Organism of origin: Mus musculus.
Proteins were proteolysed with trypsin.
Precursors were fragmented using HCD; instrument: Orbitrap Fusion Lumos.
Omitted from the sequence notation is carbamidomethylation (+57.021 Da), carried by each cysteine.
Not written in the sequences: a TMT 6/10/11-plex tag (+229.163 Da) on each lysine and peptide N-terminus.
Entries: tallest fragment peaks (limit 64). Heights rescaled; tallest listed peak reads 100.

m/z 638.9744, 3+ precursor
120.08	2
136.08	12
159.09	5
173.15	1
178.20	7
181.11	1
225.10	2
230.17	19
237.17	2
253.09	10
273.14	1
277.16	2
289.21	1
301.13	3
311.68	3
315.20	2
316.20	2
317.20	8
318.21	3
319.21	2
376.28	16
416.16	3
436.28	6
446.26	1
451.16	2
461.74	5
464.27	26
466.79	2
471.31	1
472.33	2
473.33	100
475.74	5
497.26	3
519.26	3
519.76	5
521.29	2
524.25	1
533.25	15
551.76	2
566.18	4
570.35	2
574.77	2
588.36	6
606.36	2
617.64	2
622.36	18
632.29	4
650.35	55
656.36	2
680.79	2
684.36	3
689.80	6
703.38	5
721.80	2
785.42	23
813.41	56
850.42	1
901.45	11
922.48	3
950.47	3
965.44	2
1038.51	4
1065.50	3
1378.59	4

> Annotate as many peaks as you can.
y1: 376.28
y2: 473.33
y2^2+: 237.17
y3: 588.36
y4: 703.38
y5: 850.42
y6: 965.44
y7^2+: 551.76
b1: 317.20
b2: 464.27
b3: 650.35
b4: 813.41
b5: 950.47
b5^2+: 475.74
b6: 1065.50
b6^2+: 533.25
b9^2+: 721.80
y3-18: 570.35
y6-64: 901.45
y7-64: 1038.51
y7-64^2+: 519.76
b2-18: 446.26
b6-18^2+: 524.25
b9-64: 1378.59
a1: 289.21
a2: 436.28
a3: 622.36
a4: 785.42
a5: 922.48
precursor-64^3+: 617.64
internal HD-28: 225.10
internal HD: 253.09
internal YH-28: 273.14
internal YH: 301.13
internal YHD: 416.16
immonium F: 120.08
immonium Y: 136.08
immonium W: 159.09
cleaved tag: 230.17

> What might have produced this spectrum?
SFWYHDM[Oxidation]DDPK - 99%